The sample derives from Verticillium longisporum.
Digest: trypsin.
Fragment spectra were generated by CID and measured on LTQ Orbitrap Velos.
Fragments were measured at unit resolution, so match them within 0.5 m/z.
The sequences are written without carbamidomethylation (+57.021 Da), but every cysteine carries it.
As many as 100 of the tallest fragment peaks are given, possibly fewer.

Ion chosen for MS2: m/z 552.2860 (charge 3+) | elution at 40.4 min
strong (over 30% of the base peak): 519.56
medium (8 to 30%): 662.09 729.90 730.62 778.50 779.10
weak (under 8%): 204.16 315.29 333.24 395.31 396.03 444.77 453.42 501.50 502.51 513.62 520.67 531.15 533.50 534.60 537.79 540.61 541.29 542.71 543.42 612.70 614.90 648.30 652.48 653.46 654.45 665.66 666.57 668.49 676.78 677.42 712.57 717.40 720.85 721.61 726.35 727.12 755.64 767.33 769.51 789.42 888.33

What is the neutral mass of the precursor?
By the relation M = (m/z − 1.00728) × 3, M is 1653.836 Da.

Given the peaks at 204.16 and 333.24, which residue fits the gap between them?
A gap of 129.08 fits glutamate (E), residue mass 129.04.

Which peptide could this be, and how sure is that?
VPETNLLVHGFDEGK
Confidence: 0.99

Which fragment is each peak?
m/z 519.56: y_14+++
m/z 729.90: y_13++
m/z 662.09: b_12++
m/z 778.50: y_14++
m/z 726.35: b_13++
m/z 665.66: y_12++
m/z 652.48: y_6
m/z 333.24: y_3
m/z 395.31: y_7++
m/z 204.16: y_2
m/z 315.29: y_3-H2O
m/z 789.42: y_7
m/z 501.50: y_9++
m/z 653.46: y_6 M+1